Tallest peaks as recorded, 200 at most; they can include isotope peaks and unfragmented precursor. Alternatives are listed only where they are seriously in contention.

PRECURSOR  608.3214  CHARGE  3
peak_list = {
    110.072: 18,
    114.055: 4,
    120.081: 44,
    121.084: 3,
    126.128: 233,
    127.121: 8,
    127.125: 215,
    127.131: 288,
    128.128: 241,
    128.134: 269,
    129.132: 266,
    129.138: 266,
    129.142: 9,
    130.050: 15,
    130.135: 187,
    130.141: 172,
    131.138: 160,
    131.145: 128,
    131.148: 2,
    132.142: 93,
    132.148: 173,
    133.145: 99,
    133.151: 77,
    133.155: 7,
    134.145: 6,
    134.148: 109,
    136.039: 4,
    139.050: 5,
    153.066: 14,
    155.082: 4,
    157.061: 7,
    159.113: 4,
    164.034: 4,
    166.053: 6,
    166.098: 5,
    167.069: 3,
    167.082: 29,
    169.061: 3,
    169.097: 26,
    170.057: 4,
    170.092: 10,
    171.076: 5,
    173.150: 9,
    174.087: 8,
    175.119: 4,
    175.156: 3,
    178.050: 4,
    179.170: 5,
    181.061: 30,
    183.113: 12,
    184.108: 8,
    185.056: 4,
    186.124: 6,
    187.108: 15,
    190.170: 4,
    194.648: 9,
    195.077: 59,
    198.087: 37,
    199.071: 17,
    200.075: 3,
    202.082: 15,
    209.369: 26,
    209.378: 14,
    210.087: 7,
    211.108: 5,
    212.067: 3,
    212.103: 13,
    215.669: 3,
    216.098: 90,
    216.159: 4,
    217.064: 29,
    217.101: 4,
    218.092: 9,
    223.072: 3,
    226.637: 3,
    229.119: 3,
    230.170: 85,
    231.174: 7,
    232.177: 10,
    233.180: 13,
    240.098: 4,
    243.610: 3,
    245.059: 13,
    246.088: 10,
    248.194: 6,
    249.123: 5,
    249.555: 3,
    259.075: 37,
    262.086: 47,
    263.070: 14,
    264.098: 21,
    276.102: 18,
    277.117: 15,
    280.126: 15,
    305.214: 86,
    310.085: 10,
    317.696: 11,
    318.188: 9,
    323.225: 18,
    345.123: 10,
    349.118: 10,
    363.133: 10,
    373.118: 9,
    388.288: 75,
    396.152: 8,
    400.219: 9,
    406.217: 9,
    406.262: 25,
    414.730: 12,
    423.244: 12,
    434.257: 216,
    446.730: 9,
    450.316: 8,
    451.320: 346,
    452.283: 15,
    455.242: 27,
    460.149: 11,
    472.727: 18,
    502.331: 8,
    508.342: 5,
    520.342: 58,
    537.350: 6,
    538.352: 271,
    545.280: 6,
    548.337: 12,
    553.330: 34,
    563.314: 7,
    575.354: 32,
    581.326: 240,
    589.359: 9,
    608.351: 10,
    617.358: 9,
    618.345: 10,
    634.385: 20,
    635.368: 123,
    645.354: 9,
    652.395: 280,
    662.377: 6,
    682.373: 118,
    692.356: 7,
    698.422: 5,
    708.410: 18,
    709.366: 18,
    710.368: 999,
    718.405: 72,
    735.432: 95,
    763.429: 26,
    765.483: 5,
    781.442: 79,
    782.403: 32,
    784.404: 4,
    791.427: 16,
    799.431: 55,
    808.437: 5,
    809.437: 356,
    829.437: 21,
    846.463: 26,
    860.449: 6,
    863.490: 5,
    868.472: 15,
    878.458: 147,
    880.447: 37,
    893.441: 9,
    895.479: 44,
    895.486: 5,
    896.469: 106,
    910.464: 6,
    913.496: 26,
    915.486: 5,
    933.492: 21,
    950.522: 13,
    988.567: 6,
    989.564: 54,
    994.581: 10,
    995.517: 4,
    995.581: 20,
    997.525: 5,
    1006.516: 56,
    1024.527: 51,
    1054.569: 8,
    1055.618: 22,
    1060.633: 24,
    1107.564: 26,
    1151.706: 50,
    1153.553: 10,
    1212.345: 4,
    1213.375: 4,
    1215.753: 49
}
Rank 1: (+304.21)-EFEVSQM(+15.99)NSK(+304.21) (secure)
Modifications: a TMTpro tag on the N-terminus, oxidation on M7 and a TMTpro tag on K10
Theoretical neutral mass: 1821.9428 Da
Precursor mass error: -0.2 ppm
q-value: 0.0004
Organism: Python bivittatus
Observed mass: 1821.942 Da
Ions assigned:
* 710.368 = b3
* 809.437 = b4
* 451.320 = y1
* 127.131 = reporter
* 652.395 = y3
* 538.352 = y2
* 128.134 = reporter
* 129.132 = reporter
* 129.138 = reporter
* 128.128 = reporter
* 581.326 = b2
* 126.128 = reporter
* 434.257 = b1
* 127.125 = reporter
* 130.135 = reporter
* 132.148 = reporter
* 130.141 = reporter
* 131.138 = reporter
* 878.458 = b5-H2O
* 131.145 = reporter
* 635.368 = y3-NH3
* 682.373 = a3
* 134.148 = reporter
* 896.469 = b5
* 133.145 = reporter
* 735.432 = y4-CH4SO
* 132.142 = reporter
* 216.098 = int(SQ)
* 305.214 = cleaved tag
* 781.442 = a4
* 133.151 = reporter
* 520.342 = y2-H2O
* 1006.516 = b6-H2O
* 799.431 = y4
* 1024.527 = b6
* 262.086 = int(M(+15.99)N)
* 120.081 = imm F
* 198.087 = int(SQ-H2O)
* 553.330 = a2
* 782.403 = y4-NH3
* 455.242 = y5-H2O++
* 1107.564 = b7-CH4SO
* 169.097 = int(VS-H2O)
* 406.262 = a1
* 634.385 = y3-H2O
* 276.102 = int(QM(+15.99))
* 791.427 = b4-H2O
* 868.472 = a5
* 187.108 = int(VS)
* 277.117 = int(FE)
* 202.082 = int(NS)
* 950.522 = y6-CH4SO
* 317.696 = y3-H2O++
* 1153.553 = b7-H2O
* 345.123 = int(SQM(+15.99)-H2O)
* 349.118 = int(M(+15.99)NS)
* 363.133 = int(SQM(+15.99))
* 318.188 = y3-NH3++
* 400.219 = y4++
* 129.142 = reporter
* 127.121 = reporter
* 174.087 = int(NS-CO)
* 563.314 = b2-H2O
* 133.155 = reporter
* 692.356 = b3-H2O
* 134.145 = reporter
* 910.464 = y5-NH3
* 249.123 = int(FE-CO)
* 863.490 = y5-CH4SO
* 211.108 = int(EV-H2O)
* 217.101 = int(SQ) iso1
* 159.113 = int(VS-CO)
* 121.084 = imm F iso1
* 229.119 = int(EV)
* 131.148 = reporter

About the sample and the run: The sample was obtained from Python bivittatus. The sample: material: heart ventricle tissue; mixed: pooled feeding timepoints (TMT multiplex). The proteins were cleaved with trypsin. The instrument was Q Exactive HF-X. Fragment m/z values are singly charged equivalents where a charge could be assigned, and as recorded otherwise.